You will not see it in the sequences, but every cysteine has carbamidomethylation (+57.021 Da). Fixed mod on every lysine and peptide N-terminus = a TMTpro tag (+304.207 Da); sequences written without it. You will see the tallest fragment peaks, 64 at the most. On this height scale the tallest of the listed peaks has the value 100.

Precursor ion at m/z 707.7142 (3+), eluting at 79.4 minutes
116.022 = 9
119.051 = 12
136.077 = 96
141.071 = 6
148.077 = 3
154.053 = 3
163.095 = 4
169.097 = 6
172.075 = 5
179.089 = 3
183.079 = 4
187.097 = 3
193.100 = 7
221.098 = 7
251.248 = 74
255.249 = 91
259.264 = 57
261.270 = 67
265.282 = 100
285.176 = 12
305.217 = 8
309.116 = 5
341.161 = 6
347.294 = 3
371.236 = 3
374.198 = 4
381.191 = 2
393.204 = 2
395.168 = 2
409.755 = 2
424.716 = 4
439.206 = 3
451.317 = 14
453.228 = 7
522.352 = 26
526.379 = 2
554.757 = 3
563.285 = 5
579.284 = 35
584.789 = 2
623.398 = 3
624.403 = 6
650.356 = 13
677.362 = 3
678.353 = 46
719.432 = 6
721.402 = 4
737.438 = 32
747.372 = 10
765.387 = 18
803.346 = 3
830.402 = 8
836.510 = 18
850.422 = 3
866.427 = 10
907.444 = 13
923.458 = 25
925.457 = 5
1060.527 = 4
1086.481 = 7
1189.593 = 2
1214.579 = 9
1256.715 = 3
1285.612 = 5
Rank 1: GCGVSTGYGAAVNTAK
Posterior probability: 99%
Next best: n/a
Monoisotopic mass: 2120.1181 Da | Share of listed intensity explained: 38% | Cleavages seen: 11 of 15 | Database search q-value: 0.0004 | Residues whose order the peaks leave open: G1-G3, Y8-A10
Assignments: 136.08 [imm Y]; 409.76 [y5-H2O^2]; 451.32 [y1]; 522.35 [y2]; 579.28 [b3]; 623.40 [y3]; 650.36 [a4]; 678.35 [b4]; 719.43 [y4-H2O]; 737.44 [y4]; 747.37 [b5-H2O]; 765.39 [b5]; 836.51 [y5]; 866.43 [b6]; 923.46 [b7]; 1214.58 [b10]; 1285.61 [b11]

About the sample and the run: Sample organism: Cricetulus griseus. Conditions of this sample: run type: fraction series; strain: CHO-K1 GS; material: cells; extract: tryptic peptides, high pH reversed-phase fraction; fraction: fraction 3. Cleaved with trypsin. Mass spectrometer: timsTOF Pro.